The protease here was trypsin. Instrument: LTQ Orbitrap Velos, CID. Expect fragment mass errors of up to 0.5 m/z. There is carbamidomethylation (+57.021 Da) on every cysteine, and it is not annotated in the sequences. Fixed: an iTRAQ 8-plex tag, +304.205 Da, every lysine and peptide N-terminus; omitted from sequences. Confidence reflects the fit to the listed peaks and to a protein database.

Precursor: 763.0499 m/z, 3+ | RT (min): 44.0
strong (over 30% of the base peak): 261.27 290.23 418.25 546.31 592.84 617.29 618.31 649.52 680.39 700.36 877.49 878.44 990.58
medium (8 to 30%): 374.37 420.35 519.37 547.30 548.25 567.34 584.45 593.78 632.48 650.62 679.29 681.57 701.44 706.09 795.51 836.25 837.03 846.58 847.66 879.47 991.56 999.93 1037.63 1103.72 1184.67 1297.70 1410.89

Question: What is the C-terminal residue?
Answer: R (arginine).

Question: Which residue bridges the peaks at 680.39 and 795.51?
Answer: The residue mass of aspartate (D) is 115.03, which matches the gap of 115.12.

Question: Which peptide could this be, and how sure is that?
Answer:
1. DFIDNQM(ox)LLLM(ox)AQQDR (almost certain, 99%)

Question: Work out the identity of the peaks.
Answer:
- y2+, 290.23
- y3+, 418.25
- y4+, 546.31
- y5+, 617.29
- y7+, 877.49
- y8+, 990.58
- y9+, 1103.72
- b1+, 420.35
- b2+, 567.34
- b3+, 680.39
- b4+, 795.51
- b6+, 1037.63
- b6++, 519.37
- b7+, 1184.67
- b7++, 592.84
- b8+, 1297.70
- b8++, 649.52
- b9+, 1410.89
- b9++, 706.09
- b11++, 836.25
- b14++, 999.93
- y4+ isotope, 547.30
- y5+ isotope, 618.31
- b3+ isotope, 681.57
- y7+ isotope, 878.44
- y8+ isotope, 991.56

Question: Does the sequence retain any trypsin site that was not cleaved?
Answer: No.

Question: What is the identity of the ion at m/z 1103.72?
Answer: The ion observed at m/z 1103.72 is y9+. It represents the last 9 residues (LLLMAQQDR), charge 1+.